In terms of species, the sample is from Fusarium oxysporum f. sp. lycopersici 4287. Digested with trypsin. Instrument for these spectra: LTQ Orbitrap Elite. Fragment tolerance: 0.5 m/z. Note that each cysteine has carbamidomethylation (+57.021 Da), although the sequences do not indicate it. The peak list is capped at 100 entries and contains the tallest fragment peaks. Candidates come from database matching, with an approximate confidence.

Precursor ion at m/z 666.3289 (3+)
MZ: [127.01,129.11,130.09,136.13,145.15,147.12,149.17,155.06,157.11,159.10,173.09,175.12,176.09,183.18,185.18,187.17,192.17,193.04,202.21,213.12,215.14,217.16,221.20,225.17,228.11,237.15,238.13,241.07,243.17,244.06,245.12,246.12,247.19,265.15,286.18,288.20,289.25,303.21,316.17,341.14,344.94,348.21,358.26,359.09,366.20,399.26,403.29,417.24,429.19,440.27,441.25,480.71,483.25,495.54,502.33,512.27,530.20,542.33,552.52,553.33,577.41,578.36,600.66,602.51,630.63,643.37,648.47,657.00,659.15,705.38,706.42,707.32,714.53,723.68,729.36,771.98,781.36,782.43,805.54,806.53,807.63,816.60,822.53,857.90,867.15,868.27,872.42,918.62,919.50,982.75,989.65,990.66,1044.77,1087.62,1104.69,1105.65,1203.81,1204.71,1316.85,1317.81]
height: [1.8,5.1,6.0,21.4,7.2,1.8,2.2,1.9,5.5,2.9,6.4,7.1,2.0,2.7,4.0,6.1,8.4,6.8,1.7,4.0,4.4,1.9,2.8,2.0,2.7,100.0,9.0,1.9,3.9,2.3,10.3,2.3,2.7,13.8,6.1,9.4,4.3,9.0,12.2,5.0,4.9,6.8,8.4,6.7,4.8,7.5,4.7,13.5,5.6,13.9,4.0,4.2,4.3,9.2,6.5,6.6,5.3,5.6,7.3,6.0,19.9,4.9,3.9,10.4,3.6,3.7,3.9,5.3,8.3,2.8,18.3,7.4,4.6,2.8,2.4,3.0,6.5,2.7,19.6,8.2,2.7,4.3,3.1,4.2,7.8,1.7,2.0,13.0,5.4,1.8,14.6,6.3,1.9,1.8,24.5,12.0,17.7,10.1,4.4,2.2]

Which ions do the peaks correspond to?
ion	m/z
y3 +GAR	303.21
y4 +H	440.27
y5 +H	577.41
y6 +E	706.42
y7 +V	805.54
y7 2+	403.29
y8 +L	918.62
y9 +A	989.65
y9 2+	495.54
y10 +D	1104.69
y11 +V	1203.81
y11 2+	602.51
y12 +I	1316.85
y12 2+	659.15
y13 2+ +E	723.68
y15 2+ +AD	816.60
y16 2+ +T	867.15
b2 +TY	265.15
b3 +T	366.20
b2-H2O	247.19
a2	237.15
imm. Y	136.13
y4 13C	441.25
y5 13C	578.36
y6 13C	707.32
y7 13C	806.53
y8 13C	919.50
y9 13C	990.66
y10 13C	1105.65
y11 13C	1204.71
y12 13C	1317.81

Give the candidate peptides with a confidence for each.
TYTADEIVDALVEHHGAR - firm

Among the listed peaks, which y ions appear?
y3, y4, y5, y6, y7, y8, y9, y10, y11, y12, y13, y15 and y16.

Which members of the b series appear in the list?
b2 and b3.

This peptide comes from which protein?
ribonuclease T2 (FOXG_12372, A0A0J9VQE0), residues 195 to 212.

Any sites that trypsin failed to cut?
The peptide contains none.